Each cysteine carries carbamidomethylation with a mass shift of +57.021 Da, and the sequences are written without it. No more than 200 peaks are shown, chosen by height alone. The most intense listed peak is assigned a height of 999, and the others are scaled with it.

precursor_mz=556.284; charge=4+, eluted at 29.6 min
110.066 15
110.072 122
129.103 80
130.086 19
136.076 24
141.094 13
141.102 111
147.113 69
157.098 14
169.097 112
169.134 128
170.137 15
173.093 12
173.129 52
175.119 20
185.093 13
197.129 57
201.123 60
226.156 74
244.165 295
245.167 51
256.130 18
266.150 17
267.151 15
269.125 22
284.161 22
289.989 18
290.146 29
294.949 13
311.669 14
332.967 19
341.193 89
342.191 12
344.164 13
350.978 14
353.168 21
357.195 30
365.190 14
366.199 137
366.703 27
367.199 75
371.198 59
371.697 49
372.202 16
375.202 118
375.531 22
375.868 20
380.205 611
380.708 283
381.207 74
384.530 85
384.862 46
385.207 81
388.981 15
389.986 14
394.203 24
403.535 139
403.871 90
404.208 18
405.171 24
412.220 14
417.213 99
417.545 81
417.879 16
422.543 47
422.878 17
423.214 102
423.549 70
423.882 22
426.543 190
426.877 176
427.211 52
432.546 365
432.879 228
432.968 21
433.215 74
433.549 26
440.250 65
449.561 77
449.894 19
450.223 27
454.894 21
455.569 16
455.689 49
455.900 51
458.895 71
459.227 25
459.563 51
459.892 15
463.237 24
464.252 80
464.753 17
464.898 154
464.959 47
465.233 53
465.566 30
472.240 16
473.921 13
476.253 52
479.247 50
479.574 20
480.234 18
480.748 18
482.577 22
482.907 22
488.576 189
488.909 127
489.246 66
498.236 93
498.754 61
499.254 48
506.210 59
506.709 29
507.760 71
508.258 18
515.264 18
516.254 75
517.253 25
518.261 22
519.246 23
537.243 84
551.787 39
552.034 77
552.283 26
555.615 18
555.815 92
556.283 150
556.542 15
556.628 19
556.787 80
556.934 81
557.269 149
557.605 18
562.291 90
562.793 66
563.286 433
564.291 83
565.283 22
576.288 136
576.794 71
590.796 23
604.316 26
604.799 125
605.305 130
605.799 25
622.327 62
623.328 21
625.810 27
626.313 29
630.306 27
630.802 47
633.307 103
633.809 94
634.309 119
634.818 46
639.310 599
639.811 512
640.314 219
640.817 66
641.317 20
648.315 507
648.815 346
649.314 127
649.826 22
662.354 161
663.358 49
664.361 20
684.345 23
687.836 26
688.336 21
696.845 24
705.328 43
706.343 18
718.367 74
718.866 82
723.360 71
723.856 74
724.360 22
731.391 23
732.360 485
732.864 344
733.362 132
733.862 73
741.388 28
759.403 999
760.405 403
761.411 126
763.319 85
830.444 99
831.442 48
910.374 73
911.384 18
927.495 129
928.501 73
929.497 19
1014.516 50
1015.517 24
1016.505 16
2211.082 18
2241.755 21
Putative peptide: PSRPPSHPSAHGSPAPVSTMPK, high, 99%
Molecular formula: C96H152N30O29S
Monoisotopic mass: 2221.1062 Da
Bonds covered: 16 of 21
Organism: Homo sapiens
Residues the ladder does not order: P1-S2, P4-S6, H7-S9
Fragment assignments: y1+ (147.113), y2+ (244.165), y3+ (375.202), y4+ (476.253), y5+ (563.286), y6+ (662.354), y8+ (830.444), y9+ (927.495), y9++ (464.252), b2+ (185.093), b3+ (341.193), b6+ (622.327), b6++ (311.669), b9++ (472.240), b10+ (1014.516), b10++ (507.760), b11++ (576.288), b11+++ (384.530), b12++ (604.799), b12+++ (403.535), b13++ (648.315), b13+++ (432.546), b14++ (696.845), b14+++ (464.898), b15++ (732.360), b15+++ (488.576), y1-H2O+ (129.103), y1-NH3+ (130.086), y2-H2O+ (226.156), y3-H2O+ (357.195), b6-H2O+ (604.316), b6-NH3+ (605.305), b9-H2O++ (463.237), b10-H2O++ (498.754), b13-H2O++ (639.310), b14-H2O++ (687.836), b15-H2O++ (723.360), a2+ (157.098), parent-H2O++++ (551.787), parent++++ (556.283), internal-PA-CO (141.102), internal-PA (169.097), internal-PV-CO (169.134), internal-PV (197.129), internal-PSA (256.130), internal-PAP (266.150), internal-PVS (284.161), internal-PVST (385.207), internal-PPSHP (516.254), internal-PSAHGS (537.243), imm. H (110.072), internal-PV-CO M+1 (170.137), y2+ M+1 (245.167), b11+++ M+1 (384.862), b12+++ M+1 (403.871), b12+++ M+2 (404.208), b13+++ M+1 (432.879), b13+++ M+2 (433.215), b13+++ M+3 (433.549), y9++ M+1 (464.753), b14+++ M+1 (465.233), b14+++ M+2 (465.566), b15+++ M+1 (488.909), b15+++ M+2 (489.246), b10-H2O++ M+1 (499.254), b10++ M+1 (508.258), internal-PPSHP M+1 (517.253), parent-H2O++++ M+1 (552.034), parent-H2O++++ M+2 (552.283), y5+ M+1 (564.291), b11++ M+1 (576.794), b6+ M+1 (623.328), b13-H2O++ M+1 (639.811), b13-H2O++ M+2 (640.314), b13-H2O++ M+3 (640.817), b13++ M+1 (648.815), b13++ M+2 (649.314), y6+ M+1 (663.358), y6+ M+2 (664.361), b14-H2O++ M+1 (688.336), b15-H2O++ M+1 (723.856), b15-H2O++ M+2 (724.360), b15++ M+1 (732.864), b15++ M+2 (733.362), b15++ M+3 (733.862), y8+ M+1 (831.442), y9+ M+1 (928.501), y9+ M+2 (929.497), b10+ M+1 (1015.517)

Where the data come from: Sample species: Homo sapiens. Proteolysis was carried out with trypsin. Spectra were acquired by HCD fragmentation.